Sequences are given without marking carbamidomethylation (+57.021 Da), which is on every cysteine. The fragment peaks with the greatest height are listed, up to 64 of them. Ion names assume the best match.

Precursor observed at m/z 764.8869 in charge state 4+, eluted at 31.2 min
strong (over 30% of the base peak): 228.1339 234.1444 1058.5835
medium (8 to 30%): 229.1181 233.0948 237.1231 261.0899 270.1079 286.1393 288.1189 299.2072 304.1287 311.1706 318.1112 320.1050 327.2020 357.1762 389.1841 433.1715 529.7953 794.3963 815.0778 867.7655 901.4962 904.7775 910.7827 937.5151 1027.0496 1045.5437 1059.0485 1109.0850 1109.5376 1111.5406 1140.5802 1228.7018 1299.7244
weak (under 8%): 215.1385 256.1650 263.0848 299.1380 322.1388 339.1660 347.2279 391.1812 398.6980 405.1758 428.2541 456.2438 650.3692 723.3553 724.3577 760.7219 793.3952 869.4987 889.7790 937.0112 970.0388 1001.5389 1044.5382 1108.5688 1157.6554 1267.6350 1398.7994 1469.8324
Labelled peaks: y2 234.1444, y3 347.2279, y9 1058.5835, y9(2+) 529.7953, y10 1157.6554, y12 1299.7244, y12(2+) 650.3692, y13 1398.7994, y14 1469.8324, y17(2+) 901.4962, y18(2+) 937.0112, y19(2+) 1001.5389, y20(2+) 1059.0485, y21(2+) 1140.5802, y21(3+) 760.7219, y22(3+) 815.0778, y24(3+) 867.7655, y25(3+) 910.7827, b3 228.1339, b4 327.2020, b5 456.2438, y17-CH4SO(2+) 869.4987, y20-CH4SO(2+) 1027.0496, a4 299.2072, int(VE) 229.1181, int(GVV) 256.1650, int(EGT-H2O) 270.1079, int(VEG) 286.1393, int(EGT) 288.1189, int(GTY-H2O) 304.1287, int(GTY) 322.1388, y18(2+) M+1 937.5151
Likeliest peptide: AGVVEGTYYDEAGM(ox)KAVAAVPSREELLSK
Certainty: 0.99
Mods: oxidation on M14; Backbone bonds with an ion: 16 of 28; From protein: Large ribosomal subunit protein uL10 (rplJ, C7G6S3); Position in protein: 109-137; Taxon: Roseburia intestinalis; Precursor neutral mass: 3055.518 Da; Residues the ladder does not order: A1-V3, G6-T7, G13-K15, P21-L26, S28-K29

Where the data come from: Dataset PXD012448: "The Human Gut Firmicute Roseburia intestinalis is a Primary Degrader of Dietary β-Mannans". Species of origin: Roseburia intestinalis L1-82. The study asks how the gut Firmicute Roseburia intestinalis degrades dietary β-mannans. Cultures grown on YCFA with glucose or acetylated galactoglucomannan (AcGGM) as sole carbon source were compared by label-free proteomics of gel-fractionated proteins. Recorded for this sample: strain: L1-82; genome: PRJNA30005; medium: YCFA with 0.5% glucose; time: mid-exponential phase. Cleavage enzyme: trypsin. The measurements used Q Exactive as the mass spectrometer and HCD for fragmentation.